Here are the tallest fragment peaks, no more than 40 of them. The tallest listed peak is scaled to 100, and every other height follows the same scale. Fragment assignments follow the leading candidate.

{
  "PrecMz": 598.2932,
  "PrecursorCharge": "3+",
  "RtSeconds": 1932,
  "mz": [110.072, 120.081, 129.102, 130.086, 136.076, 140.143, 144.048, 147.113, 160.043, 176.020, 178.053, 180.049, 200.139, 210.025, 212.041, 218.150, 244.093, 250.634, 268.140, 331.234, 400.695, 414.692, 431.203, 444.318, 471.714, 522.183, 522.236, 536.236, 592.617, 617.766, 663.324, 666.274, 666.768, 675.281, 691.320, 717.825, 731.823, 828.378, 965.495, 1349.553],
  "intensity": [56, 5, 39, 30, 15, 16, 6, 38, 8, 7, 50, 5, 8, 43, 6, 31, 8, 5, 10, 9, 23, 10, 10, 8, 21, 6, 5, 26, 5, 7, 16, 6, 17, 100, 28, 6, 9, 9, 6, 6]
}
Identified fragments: 110.07 -> immonium H, 129.10 -> y1-H2O, 130.09 -> y1-NH3, 136.08 -> immonium Y, 147.11 -> y1, 200.14 -> y2-H2O, 218.15 -> y2, 244.09 -> internal NE, 268.14 -> b2, 331.23 -> y3, 414.69 -> b6^2+, 431.20 -> b3, 444.32 -> y4, 471.71 -> b7^2+, 522.18 -> internal NEYD, 536.24 -> b8^2+, 592.62 -> prec-NH3^3+, 617.77 -> b9^2+, 663.32 -> a5, 666.27 -> b10-H2O^2+, 666.77 -> b10-NH3^2+, 675.28 -> b10^2+, 691.32 -> b5, 731.82 -> b11^2+, 828.38 -> b6, 965.50 -> y8, 1349.55 -> b10
Hits:
- [-17.0265]-QRYPYHNEYDILAK [firm]
Molecular formula: C83H117N21O24; Calculated monoisotopic mass: 1791.8580 Da; Precursor error: -0.1 ppm; Explained intensity: 74%; Cleavages seen: 11 of 13; Source protein: VWFA domain-containing protein (BOX15_Mlig022224g1, A0A267GJ37); Species: Macrostomum lignano; Observed mass: 1791.858 Da; Stretches of unproven order: Q1-R2, P4-Y5

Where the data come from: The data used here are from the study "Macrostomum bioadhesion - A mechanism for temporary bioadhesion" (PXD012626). This one is from Macrostomum lignano. Conditions of this sample: strain: DV1; material: adhesive footprints. Protease for the digest: trypsin. Acquisition: HCD on Q Exactive.